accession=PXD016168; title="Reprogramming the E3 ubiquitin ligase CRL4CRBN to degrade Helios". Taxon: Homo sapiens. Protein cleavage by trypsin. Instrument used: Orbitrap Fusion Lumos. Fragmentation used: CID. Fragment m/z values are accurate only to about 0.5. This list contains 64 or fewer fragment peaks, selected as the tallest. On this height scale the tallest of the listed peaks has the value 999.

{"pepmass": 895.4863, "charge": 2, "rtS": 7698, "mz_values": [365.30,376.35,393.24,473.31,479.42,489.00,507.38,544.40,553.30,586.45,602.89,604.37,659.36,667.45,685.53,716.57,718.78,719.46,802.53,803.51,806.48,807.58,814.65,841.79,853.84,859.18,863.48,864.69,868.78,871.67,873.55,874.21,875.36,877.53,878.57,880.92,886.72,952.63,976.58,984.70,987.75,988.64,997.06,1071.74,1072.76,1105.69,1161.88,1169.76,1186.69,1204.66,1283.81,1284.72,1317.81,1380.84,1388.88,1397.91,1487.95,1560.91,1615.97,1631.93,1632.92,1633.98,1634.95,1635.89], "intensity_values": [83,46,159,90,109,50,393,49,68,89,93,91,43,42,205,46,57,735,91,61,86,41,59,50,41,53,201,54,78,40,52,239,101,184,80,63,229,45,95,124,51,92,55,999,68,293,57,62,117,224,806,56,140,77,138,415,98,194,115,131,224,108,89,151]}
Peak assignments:
473.31  y4
685.53  y6 +VL
814.65  y7 +E
984.70  y9 +GL
1071.74  y10 +S
1283.81  y12 +PD
1397.91  y13 +N
393.24  b1 +[TMT6plex]-Y
507.38  b2 +N
604.37  b3 +P
719.46  b4 +D
806.48  b5 +S
863.48  b6 +G
976.58  b7 +L
1105.69  b8 +E
1204.66  b9 +V
1317.81  b10 +L
1388.88  b11 +A
1487.95  b12 +V
1615.97  b13 +Q
667.45  y6-H2O
1169.76  y11-NH3
1380.84  y13-NH3
365.30  a1
479.42  a2
586.45  y5 or b3-H2O
1186.69  y11 or b9-H2O
886.72  precursor-H2O 2+
807.58  b5 13C
1072.76  y10 13C
1284.72  y12 13C
Suggested sequence: [TMT6plex]-YNPDSGLEVLAVQR (0.99)
Chemical formula: C76[13C]4H129N20[15N]O25; Precursor error: +0.4 ppm; Explained intensity: 69%; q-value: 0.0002; From protein: ATP-dependent RNA helicase DHX33 (DHX33, Q9H6R0); Location: 380-393; Protein's organism: Homo sapiens; Order not fixed by the main ion series: none